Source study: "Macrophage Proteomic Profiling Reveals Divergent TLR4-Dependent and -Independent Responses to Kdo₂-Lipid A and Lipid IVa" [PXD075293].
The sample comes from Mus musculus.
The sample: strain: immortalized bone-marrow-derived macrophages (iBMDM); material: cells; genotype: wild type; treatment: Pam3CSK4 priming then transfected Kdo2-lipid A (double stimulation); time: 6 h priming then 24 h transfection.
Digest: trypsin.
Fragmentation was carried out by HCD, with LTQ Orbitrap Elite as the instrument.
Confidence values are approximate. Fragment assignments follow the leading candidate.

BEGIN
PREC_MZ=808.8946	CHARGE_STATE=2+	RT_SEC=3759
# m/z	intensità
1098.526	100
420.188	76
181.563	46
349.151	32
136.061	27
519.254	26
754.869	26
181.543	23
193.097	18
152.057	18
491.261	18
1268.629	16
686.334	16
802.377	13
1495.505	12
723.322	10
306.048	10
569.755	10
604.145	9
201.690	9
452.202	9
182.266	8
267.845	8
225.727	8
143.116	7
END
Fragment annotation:
686.334	y6
1098.526	y10
1268.629	y12
349.151	b2
420.188	b3
519.254	b4
193.097	a1
491.261	a4
Candidates, best first:
1. [Carbamidomethyl]-YQAVPSEVPSEEPK (prob. 40%)